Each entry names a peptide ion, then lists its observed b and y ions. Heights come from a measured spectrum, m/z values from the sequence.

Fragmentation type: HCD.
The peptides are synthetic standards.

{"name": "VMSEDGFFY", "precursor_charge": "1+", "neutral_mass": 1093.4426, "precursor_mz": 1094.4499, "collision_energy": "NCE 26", "ions": [[182.081, 17, "y1"], [231.116, 211, "b2"], [318.148, 124, "b3"], [329.150, 432, "y2"], [447.191, 122, "b4"], [476.218, 66, "y3"], [533.239, 33, "y4"], [562.218, 448, "b5"], [619.239, 358, "b6"], [648.266, 116, "y5"], [766.308, 1000, "b7"], [777.309, 96, "y6"], [864.341, 302, "y7"], [913.376, 555, "b8"], [995.382, 32, "y8"]]}

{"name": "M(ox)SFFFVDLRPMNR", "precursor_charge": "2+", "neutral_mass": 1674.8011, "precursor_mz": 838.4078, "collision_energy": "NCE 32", "ions": [[175.119, 188, "y1"], [235.075, 89, "b2"], [382.143, 111, "b3"], [393.724, 1000, "y6 2+"], [451.237, 35, "y7 2+"], [517.255, 277, "y4"], [529.212, 29, "b4"], [574.306, 28, "y9 2+"], [647.840, 40, "y10 2+"], [721.374, 87, "y11 2+"], [764.890, 113, "y12 2+"], [775.348, 17, "b6"], [786.440, 295, "y6"], [890.375, 34, "b7"], [901.467, 43, "y7"], [1000.536, 44, "y8"], [1147.604, 31, "y9"]]}

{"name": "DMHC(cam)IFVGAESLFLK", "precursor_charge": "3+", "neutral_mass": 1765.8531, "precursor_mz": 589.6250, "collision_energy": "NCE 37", "ions": [[147.113, 742, "y1"], [260.197, 492, "y2"], [384.134, 366, "b3"], [407.265, 464, "y3"], [520.349, 219, "y4"], [544.164, 787, "b4"], [607.381, 247, "y5"], [657.248, 896, "b5"], [736.424, 414, "y6"], [804.317, 609, "b6"], [807.461, 234, "y7"], [864.483, 1000, "y8"], [963.551, 187, "y9"]]}

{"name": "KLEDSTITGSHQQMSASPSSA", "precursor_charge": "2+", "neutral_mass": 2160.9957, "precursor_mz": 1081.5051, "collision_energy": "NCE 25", "ions": [[264.119, 46, "y3"], [361.172, 1000, "y4"], [371.229, 61, "b3"], [448.204, 339, "y5"], [486.256, 226, "b4"], [573.288, 42, "b5"], [606.273, 73, "y7"], [674.336, 35, "b6"], [713.352, 64, "b13 2+"], [737.313, 55, "y8"], [778.872, 79, "b14 2+"], [787.420, 180, "b7"], [822.388, 85, "b15 2+"], [857.907, 149, "b16 2+"], [865.372, 45, "y9"], [888.467, 112, "b8"], [901.423, 533, "b17 2+"], [945.489, 45, "b9"], [949.949, 50, "b18 2+"], [993.465, 145, "b19 2+"], [1032.521, 30, "b10"], [1036.981, 156, "b20 2+"], [1130.490, 66, "y11"], [1169.580, 75, "b11"], [1217.521, 41, "y12"], [1274.543, 89, "y13"], [1297.638, 87, "b12"], [1375.591, 179, "y14"], [1425.697, 87, "b13"], [1488.675, 36, "y15"], [1556.737, 86, "b14"], [1643.769, 40, "b15"], [1676.754, 79, "y17"], [1714.807, 95, "b16"], [1791.781, 30, "y18"], [1801.839, 171, "b17"]]}

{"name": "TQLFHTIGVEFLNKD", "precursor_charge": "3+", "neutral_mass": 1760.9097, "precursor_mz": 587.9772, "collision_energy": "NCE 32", "ions": [[134.045, 135, "y1"], [230.114, 1000, "b2"], [262.140, 395, "y2"], [314.166, 96, "b5 2+"], [318.671, 116, "y5 2+"], [343.198, 162, "b3"], [364.690, 107, "b6 2+"], [376.183, 667, "y3"], [449.743, 118, "b8 2+"], [489.267, 420, "y4"], [490.266, 151, "b4"], [499.277, 182, "b9 2+"], [627.325, 159, "b5"], [636.335, 650, "y5"], [636.833, 296, "y11 2+"], [637.332, 357, "b11 2+"], [710.367, 266, "y12 2+"], [728.373, 218, "b6"], [765.378, 421, "y6"], [766.909, 208, "y13 2+"], [864.446, 95, "y7"], [898.478, 441, "b8"], [921.468, 582, "y8"], [997.547, 147, "b9"], [1034.552, 212, "y9"], [1126.589, 189, "b10"], [1135.599, 225, "y10"], [1273.658, 88, "b11"]]}

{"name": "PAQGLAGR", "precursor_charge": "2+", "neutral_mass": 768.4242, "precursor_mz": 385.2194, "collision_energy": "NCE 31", "ions": [[169.097, 310, "b2"], [175.119, 381, "y1"], [232.140, 47, "y2"], [297.156, 79, "b3"], [303.178, 163, "y3"], [473.283, 691, "y5"], [601.342, 660, "y6"], [672.379, 1000, "y7"]]}

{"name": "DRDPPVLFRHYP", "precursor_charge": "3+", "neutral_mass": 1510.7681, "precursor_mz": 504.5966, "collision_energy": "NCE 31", "ions": [[116.071, 676, "y1"], [242.611, 51, "b4 2+"], [272.135, 61, "b2"], [279.134, 177, "y2"], [291.138, 107, "b5 2+"], [340.672, 9, "b6 2+"], [360.185, 30, "y5 2+"], [387.162, 583, "b3"], [416.193, 23, "y3"], [416.727, 50, "y6 2+"], [466.261, 84, "y7 2+"], [484.215, 403, "b4"], [514.787, 53, "y8 2+"], [548.799, 413, "b9 2+"], [563.314, 190, "y9 2+"], [572.294, 40, "y4"], [617.328, 1000, "b10 2+"], [680.336, 224, "b6"], [698.860, 458, "b11 2+"], [719.362, 256, "y5"], [793.420, 51, "b7"], [832.446, 271, "y6"], [931.515, 62, "y7"], [940.489, 14, "b8"], [1028.568, 56, "y8"], [1096.590, 24, "b9"]]}

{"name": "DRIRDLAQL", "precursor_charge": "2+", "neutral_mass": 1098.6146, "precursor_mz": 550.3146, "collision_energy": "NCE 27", "ions": [[132.102, 158, "y1"], [260.160, 77, "y2"], [271.164, 12, "b4 2+"], [272.135, 27, "b2"], [328.677, 448, "b5 2+"], [331.198, 16, "y3"], [385.219, 47, "b3"], [420.738, 68, "b7 2+"], [444.282, 83, "y4"], [492.801, 1000, "y8 2+"], [541.320, 345, "b4"], [656.347, 211, "b5"], [769.432, 108, "b6"], [828.494, 43, "y7"], [840.469, 17, "b7"]]}